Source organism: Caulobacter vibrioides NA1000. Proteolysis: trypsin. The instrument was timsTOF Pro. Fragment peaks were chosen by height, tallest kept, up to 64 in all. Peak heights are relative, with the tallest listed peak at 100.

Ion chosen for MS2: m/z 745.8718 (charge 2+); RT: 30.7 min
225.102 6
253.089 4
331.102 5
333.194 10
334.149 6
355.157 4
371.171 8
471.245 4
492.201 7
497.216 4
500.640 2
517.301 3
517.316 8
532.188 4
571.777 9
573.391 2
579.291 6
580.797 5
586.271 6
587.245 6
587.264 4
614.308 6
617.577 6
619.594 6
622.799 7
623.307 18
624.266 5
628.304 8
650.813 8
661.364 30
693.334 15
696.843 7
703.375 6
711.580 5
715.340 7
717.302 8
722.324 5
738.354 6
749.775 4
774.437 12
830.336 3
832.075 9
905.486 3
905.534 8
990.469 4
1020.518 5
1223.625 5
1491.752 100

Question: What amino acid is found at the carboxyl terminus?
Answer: Arginine (R)

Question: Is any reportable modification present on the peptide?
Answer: No, none.

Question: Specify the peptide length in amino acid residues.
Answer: 14 residues in total.

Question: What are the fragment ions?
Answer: 661.364 (y7); 774.437 (y8); 333.194 (y3); 517.316 (y5); 717.302 (b6); 622.799 (y12(2+)); 579.291 (y11(2+)); 586.271 (b5); 1020.518 (y10); 497.216 (internal HDMI); 905.486 (y9)

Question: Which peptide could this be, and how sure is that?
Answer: VFSHDMIGSALASR (0.99)

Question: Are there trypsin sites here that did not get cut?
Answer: Zero.

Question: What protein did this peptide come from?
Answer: UPF0178 protein CCNA_01273 (CCNA_01273, B8H4A1), residues 96 to 109.